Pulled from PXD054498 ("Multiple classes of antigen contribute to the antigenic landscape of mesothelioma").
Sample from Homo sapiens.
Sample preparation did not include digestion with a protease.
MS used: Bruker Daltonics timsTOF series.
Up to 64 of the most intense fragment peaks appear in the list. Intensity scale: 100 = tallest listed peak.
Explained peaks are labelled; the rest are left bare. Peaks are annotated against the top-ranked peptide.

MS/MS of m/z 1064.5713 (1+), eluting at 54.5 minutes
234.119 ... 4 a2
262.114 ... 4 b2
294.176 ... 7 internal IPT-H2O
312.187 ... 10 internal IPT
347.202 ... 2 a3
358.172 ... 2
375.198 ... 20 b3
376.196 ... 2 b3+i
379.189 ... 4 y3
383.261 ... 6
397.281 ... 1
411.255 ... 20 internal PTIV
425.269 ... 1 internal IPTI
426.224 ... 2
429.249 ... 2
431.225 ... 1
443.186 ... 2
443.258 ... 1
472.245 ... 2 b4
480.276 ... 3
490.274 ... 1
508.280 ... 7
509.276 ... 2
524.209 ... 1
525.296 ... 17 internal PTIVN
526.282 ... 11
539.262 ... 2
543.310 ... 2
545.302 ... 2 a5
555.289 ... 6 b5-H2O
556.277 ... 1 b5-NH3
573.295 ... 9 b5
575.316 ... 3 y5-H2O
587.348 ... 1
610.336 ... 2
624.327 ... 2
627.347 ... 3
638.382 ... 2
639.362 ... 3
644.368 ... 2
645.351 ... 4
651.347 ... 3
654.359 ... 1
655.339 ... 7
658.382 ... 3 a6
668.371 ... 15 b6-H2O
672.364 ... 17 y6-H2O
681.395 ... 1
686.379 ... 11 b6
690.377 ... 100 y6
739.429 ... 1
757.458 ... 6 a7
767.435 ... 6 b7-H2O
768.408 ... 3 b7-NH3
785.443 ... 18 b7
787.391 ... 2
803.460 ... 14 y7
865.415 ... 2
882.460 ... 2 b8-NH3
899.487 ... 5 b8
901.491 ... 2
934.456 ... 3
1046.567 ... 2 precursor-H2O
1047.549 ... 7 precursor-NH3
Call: NFIPTIVNF
Reliability: very strong, 99%
Modified residues: none; Chemical formula: C52H77N11O13; Mass error: -5.8 ppm; Intensity explained: 79%; Bond coverage: 7 of 8; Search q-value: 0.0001; Neutral mass: 1063.564 Da